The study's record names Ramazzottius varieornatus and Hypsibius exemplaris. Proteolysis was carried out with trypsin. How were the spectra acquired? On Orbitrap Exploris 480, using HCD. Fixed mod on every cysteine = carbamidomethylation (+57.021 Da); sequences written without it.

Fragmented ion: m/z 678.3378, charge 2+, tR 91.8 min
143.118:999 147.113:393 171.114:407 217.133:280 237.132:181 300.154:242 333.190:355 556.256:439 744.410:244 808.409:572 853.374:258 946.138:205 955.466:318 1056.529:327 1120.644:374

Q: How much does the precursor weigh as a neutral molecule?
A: 1354.661 Da [(m/z − 1.00728) × 2].

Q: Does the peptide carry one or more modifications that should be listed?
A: Yes. Modification list: oxidation on M8.

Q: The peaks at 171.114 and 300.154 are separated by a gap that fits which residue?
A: Difference 129.040, in line with glutamate (E) (residue mass 129.043).

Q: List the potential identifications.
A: GLETFSQM[Oxidation]IWK
Certainty: 99%

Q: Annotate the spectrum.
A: {"a2": 143.118, "y1": 147.113, "b2": 171.114, "b3": 300.154, "y2": 333.190, "y6": 808.409, "y7": 955.466, "y8": 1056.529}